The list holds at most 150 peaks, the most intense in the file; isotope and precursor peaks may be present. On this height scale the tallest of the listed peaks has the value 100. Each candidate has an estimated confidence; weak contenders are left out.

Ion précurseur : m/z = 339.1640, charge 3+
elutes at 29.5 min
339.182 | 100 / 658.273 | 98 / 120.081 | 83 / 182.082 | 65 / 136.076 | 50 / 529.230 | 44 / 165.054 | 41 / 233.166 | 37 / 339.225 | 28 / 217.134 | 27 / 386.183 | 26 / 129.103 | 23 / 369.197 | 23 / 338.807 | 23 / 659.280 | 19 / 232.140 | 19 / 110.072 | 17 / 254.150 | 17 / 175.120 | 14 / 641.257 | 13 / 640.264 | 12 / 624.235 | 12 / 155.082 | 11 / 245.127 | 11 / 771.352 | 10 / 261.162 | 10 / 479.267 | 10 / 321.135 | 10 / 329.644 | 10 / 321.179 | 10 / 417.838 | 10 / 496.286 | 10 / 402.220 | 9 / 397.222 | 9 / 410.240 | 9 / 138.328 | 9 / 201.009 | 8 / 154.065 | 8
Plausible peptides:
1. PFIEC[+57.0215]HGR, probability 50%
2. PFLEC[+57.0215]HGR, probability 50%
Measured neutral mass: 1014.470 Da
Peak assignments (top candidate): y1+ +R at 175.120 | y2+ +G at 232.140 | y3+ +H at 369.197 | y4+ +C[+57.0215] at 529.230 | y5+ +E at 658.273 | y5++ at 329.644 | y6+ +I at 771.352 | y6++ at 386.183 | b2+ +PF at 245.127 | y5-H2O+ at 640.264 | y5-NH3+ at 641.257 | a2+ at 217.134 | internal FI-CO at 233.166 | internal FI at 261.162 | immonium H at 110.072 | immonium F at 120.081 | y5+ isotope at 659.280

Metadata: Biological source: Homo sapiens. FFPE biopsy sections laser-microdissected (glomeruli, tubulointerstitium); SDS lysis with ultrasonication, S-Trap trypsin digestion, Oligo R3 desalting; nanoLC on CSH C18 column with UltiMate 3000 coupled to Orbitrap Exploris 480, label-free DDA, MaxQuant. Experimental condition: material: laser-microdissected kidney biopsy tissue (FFPE); clinical group: idiopathic nephrotic syndrome. For digestion, trypsin was used. Mass spectrometer: Orbitrap Exploris 480. Fragmentation method: HCD.